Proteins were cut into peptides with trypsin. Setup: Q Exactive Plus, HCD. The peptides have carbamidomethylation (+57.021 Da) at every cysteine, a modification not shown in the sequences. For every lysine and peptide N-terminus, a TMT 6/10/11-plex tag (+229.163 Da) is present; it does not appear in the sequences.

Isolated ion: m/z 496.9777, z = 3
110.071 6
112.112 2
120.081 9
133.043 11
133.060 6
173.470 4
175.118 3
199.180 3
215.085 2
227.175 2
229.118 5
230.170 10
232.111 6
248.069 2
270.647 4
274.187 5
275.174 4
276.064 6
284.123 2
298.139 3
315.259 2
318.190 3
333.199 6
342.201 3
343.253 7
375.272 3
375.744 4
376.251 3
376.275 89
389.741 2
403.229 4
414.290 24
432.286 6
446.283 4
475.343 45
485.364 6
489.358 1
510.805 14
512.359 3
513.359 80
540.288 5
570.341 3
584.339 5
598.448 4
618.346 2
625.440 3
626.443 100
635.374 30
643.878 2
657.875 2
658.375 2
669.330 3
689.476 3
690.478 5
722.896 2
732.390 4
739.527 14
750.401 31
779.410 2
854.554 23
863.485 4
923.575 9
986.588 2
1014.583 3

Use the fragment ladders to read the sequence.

With m/z 496.9777 and charge 3+, the precursor has a neutral mass of 1487.911 Da.

y series, C-terminal residue first, counted from water plus a proton (19.018):
y1 376.275: +357.257 = K(+229.16)
y2 475.343: +99.068 = V
y3 635.374: +160.031 = C(+57.02)
y4 750.401: +115.027 = D
y5 863.485: +113.084 = L/I
From: last y ion; to: whole peptide (MH+); difference: 625.43 = an open gap

Series: b; read from: N-terminus; start: a proton (1.007):
b1 343.253: +342.246 = L/I with the terminal +229.16
b2 414.290: +71.037 = A
b3 513.359: +99.069 = V
b4 626.443: +113.084 = L/I
b5 739.527: +113.084 = L/I
b6 854.554: +115.027 = D
b7 1014.583: +160.029 = C(+57.02)
The whole peptide (MH+ - H2O) lies 456.32 above the last b ion, matching possibly K(+229.16) + V (order not shown)

Sequence matched: LAVLLDCVK (theoretical mass 1487.915 Da). These steps cannot tell L from I.

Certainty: 0.99
Peak assignments:
b4 626.44
y1 376.28
b3 513.36
y2 475.34
y4 750.40
y3 635.37
b2 414.29
b6 854.55
b5 739.53
Imm-C(cam) 133.04
intact tag 230.17
b1 343.25
int DC 276.06
a3 485.36
int LD 229.12
y5 863.49
a4 598.45
y4-H2O 732.39
b7 1014.58
y3^2 318.19
int LLD 342.20
int LL-CO 199.18
int DC-CO 248.07
a1 315.26
a7 986.59
int LL 227.18
y3-NH3 618.35